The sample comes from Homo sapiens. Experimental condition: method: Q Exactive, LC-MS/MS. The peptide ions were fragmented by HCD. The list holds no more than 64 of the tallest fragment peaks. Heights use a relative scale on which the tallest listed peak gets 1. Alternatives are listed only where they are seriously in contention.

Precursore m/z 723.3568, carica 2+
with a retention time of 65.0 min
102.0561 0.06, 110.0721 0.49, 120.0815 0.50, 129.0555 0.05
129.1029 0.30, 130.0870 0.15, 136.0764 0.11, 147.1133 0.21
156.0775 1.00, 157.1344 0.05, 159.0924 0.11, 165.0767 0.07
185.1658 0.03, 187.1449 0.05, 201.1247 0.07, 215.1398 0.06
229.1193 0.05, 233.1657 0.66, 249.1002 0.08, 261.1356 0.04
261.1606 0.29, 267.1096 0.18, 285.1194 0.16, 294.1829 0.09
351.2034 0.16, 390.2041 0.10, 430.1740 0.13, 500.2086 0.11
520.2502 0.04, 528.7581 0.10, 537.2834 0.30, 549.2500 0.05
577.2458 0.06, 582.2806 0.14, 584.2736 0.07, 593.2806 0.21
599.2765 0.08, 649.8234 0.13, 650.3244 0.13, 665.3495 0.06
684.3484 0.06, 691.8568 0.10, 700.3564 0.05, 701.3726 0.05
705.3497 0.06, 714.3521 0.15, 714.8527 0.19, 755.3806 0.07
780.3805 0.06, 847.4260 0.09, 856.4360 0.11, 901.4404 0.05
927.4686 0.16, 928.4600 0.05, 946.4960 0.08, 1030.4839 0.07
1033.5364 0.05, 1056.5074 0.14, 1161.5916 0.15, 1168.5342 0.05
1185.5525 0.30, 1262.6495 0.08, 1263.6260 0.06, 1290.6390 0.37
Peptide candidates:
1. FLEEATRVSQEH | confident, 99%
Monoisotopic mass: 1444.6947 Da; Error: +3.0 ppm; Explained intensity: 67%; Residues the ladder does not order: none
Peak labels: 102.06 is immonium E | 110.07 is immonium H | 120.08 is immonium F | 156.08 is y(1) | 233.17 is a(2) | 261.16 is b(2) | 267.11 is y(2)-H2O | 285.12 is y(2) | 390.20 is b(3) | 500.21 is y(4) | 520.25 is y(9)-NH3++ | 528.76 is y(9)++ | 584.27 is y(10)-H2O++ | 593.28 is y(10)++ | 599.28 is y(5) | 649.82 is y(11)++ | 650.32 is y(11)++ M+1 | 714.35 is precursor-H2O++ | 714.85 is precursor-NH3++ | 755.38 is y(6) | 847.43 is b(7) | 856.44 is y(7) | 927.47 is y(8) | 946.50 is b(8) | 1033.54 is b(9) | 1056.51 is y(9) | 1161.59 is b(10) | 1168.53 is y(10)-NH3 | 1185.55 is y(10) | 1290.64 is b(11)